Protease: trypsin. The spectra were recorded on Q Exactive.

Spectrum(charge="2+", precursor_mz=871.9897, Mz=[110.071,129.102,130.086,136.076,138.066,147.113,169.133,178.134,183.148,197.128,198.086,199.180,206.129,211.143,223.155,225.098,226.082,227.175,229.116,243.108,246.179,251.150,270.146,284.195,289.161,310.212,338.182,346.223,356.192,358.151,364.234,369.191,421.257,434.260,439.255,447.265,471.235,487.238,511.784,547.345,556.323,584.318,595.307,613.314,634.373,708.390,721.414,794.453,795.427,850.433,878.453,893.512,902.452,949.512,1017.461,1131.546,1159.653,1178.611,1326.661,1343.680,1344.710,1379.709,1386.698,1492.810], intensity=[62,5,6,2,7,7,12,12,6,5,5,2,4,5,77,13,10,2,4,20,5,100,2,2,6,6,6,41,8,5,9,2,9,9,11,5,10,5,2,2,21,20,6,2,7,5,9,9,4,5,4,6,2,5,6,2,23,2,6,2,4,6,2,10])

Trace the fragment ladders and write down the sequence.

Charge 2+ and m/z 871.9897 put the neutral mass of the precursor at 1741.965 Da.

For the y series, read from the C-terminus and start from water plus a proton (19.018):
y1 147.113: +128.095 = K
y2 246.179: +99.066 = V
y4 434.260: +188.081 = maybe G + M, or S + T; order not shown
y5 547.345: +113.085 = L/I
y6 634.373: +87.028 = S
y7 721.414: +87.041 = S
y9 949.512: +228.098 = maybe D + L/I, or E + V, or M + P, or N + N; order not shown
y11 1159.653: +210.141 = maybe L/I + P; order not shown
y? 1492.810: +333.157 = maybe F + W; order not shown
Difference between MH+ and the last y ion: 250.16 = maybe H + L/I; order not shown

The b ions, taken from the N-terminus, build up from a proton (1.007):
b2 251.150: +250.143 = maybe H + L/I; order not shown
b3 364.234: +113.084 = L/I
b4 421.257: +57.023 = G
b5 584.318: +163.061 = Y
b7 794.453: +210.135 = maybe L/I + P; order not shown
b8 893.512: +99.059 = V

Across the two ladders, b 893.512 to the complement of y 721.414: 129.05 = E

Sequence with mass gaps: <gap 250.143>LGY<gap 210.135>VESSL<gap 188.081>VK. Mass does not tell L from I, so L stands for either.

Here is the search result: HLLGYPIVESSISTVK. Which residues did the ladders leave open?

HL weighs 250.143, for the gap of 250.143.
PI weighs 210.137, for the gap of 210.135.
ST weighs 188.080, for the gap of 188.081.
Its calculated mass is 1741.961 Da, and the precursor gives 1741.965.

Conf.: confident, 99%
Fragment ions:
  110.07 imm H
  129.10 y1-H2O
  130.09 y1-NH3
  136.08 imm Y
  147.11 y1
  183.15 internal PI-CO
  199.18 internal LL-CO
  211.14 internal PI
  223.16 a2
  227.18 internal LL
  229.12 internal VE
  246.18 y2
  251.15 b2
  284.20 internal LLG
  310.21 internal PIV
  346.22 b3-H2O
  364.23 b3
  421.26 b4
  434.26 y4
  439.26 internal PIVE
  447.27 b8^2
  511.78 b9^2
  547.35 y5
  556.32 a5
  584.32 b5
  613.31 internal PIVESS
  634.37 y6
  721.41 y7
  794.45 b7
  893.51 b8
  949.51 y9
  1159.65 y11
  1178.61 b11-H2O
  1492.81 y14